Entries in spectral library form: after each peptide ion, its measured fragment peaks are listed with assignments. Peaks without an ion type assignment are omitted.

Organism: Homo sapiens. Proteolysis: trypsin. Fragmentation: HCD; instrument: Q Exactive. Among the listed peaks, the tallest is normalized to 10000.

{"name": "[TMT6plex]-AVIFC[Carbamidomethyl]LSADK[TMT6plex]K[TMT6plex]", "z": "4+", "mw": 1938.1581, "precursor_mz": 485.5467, "msms": {"513.360": [10000, "b3"], "400.276": [7812, "b2"], "503.818": [7036, "y5^2"], "120.081": [6436, "imm(F)"], "367.271": [4031, "y2^2"], "230.170": [3682, "tag ion"], "660.429": [3540, "b4"], "301.207": [3330, "b1"], "560.360": [3245, "y6^2"], "460.302": [2749, "y4^2"], "133.043": [2030, "imm(C(cam))"], "376.275": [1528, "y1"], "372.281": [1494, "a2"], "424.784": [1184, "y3^2"], "820.459": [1088, "b5"], "640.374": [927, "y7^2"], "273.212": [658, "a1"], "632.434": [610, "a4"], "792.465": [512, "a5"], "551.356": [504, "y6-18^2"]}}
Est. probability: 0.99

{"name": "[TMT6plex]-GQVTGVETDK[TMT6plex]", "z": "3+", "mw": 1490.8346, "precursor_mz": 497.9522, "msms": {"672.388": [10000, "b5"], "376.276": [9038, "y1"], "230.170": [8252, "tag ion"], "415.250": [8252, "b2"], "491.303": [5078, "y2"], "592.350": [4678, "y3"], "615.367": [3604, "b4"], "514.319": [3425, "b3"], "721.392": [2373, "y4"], "703.382": [1956, "y4-18"], "486.325": [1816, "a3"], "654.378": [1720, "b5-18"], "387.255": [1630, "a2"], "743.463": [1154, "a6"], "287.192": [1153, "b1"], "771.453": [984, "b6"], "644.392": [861, "a5"], "597.356": [786, "b4-18"]}}
Est. probability: 0.99

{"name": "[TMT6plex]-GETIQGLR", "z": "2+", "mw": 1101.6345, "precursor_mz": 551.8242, "msms": {"517.281": [10000, "b3"], "175.119": [9756, "y1"], "815.445": [7489, "b6"], "630.366": [7001, "b4"], "230.170": [5423, "tag ion"], "758.425": [4346, "b5"], "158.092": [4281, "y1-17"], "602.371": [4156, "a4"], "687.414": [3760, "y6"], "416.234": [3522, "b2"], "388.240": [1902, "a2"], "456.257": [1902, "y4-17"], "542.820": [1557, "precursor-18^2"], "328.198": [1500, "y3-17"], "287.191": [1483, "b1"], "345.224": [1451, "y3"], "489.287": [1355, "a3"], "271.176": [1105, "y2-17"], "499.272": [654, "b3-18"], "473.284": [623, "y4"], "798.418": [607, "b6-17"], "586.371": [600, "y5"], "612.355": [566, "b4-18"], "259.196": [559, "a1"], "288.202": [507, "y2"]}}
Est. probability: 0.99

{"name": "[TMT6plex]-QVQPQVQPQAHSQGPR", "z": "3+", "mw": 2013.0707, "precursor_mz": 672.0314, "msms": {"585.356": [10000, "b3"], "977.492": [5356, "y9"], "457.297": [3525, "b2"], "226.119": [2871, "int. QP"], "358.228": [2869, "b1"], "810.469": [2698, "b5"], "752.379": [1705, "y7"], "544.282": [1228, "y5"], "1105.552": [1176, "y10"], "230.170": [969, "tag ion"], "681.343": [880, "y6"], "1088.524": [795, "y10-17"], "782.471": [719, "a5"], "1204.615": [448, "y11"], "198.124": [447, "int. QP-28"], "909.538": [416, "b6"], "557.361": [396, "a3"], "863.417": [333, "y8-17"], "228.135": [323, "int. VQ"], "959.482": [323, "y9-18"], "881.542": [319, "a6"], "1037.593": [315, "b7"], "429.302": [308, "a2"], "960.463": [302, "y9-17"], "544.770": [298, "y10-17^2"], "325.186": [297, "int. VQP"], "175.119": [284, "y1"], "329.192": [261, "y3"]}}
Est. probability: 0.99